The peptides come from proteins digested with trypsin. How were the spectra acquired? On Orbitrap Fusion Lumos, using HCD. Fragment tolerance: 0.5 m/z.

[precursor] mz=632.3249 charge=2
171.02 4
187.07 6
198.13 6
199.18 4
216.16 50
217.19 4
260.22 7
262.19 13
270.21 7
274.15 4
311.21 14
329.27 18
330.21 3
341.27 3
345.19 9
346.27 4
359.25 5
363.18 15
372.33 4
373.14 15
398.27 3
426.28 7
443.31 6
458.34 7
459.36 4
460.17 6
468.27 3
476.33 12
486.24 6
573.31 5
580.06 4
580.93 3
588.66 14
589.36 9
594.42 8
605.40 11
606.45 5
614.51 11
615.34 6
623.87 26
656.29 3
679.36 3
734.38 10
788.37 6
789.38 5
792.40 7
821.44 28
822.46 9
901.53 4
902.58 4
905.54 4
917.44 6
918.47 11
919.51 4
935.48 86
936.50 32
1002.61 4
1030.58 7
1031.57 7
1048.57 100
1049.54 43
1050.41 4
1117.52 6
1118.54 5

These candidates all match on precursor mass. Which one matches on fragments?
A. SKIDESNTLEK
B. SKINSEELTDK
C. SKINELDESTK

Candidate B.

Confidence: 99%
Explained peaks:
1048.57: y(9)
935.48: y(8)
216.16: b(2)
1049.54: y(9) M+1
936.50: y(8) M+1
821.44: y(7)
329.27: b(3)
363.18: y(3)
311.21: b(3)-H2O
262.19: y(2)
476.33: y(4)
918.47: y(8)-NH3
605.40: y(5)
734.38: y(6)
822.46: y(7) M+1
345.19: y(3)-H2O
1030.58: y(9)-H2O
458.34: y(4)-H2O
426.28: b(4)-NH3
788.37: b(7)
198.13: b(2)-H2O
917.44: y(8)-H2O
1117.52: b(10)
443.31: b(4)
606.45: y(5) M+1
1002.61: b(9)
901.53: b(8)
919.51: y(8)-NH3 M+1
468.27: y(8)^2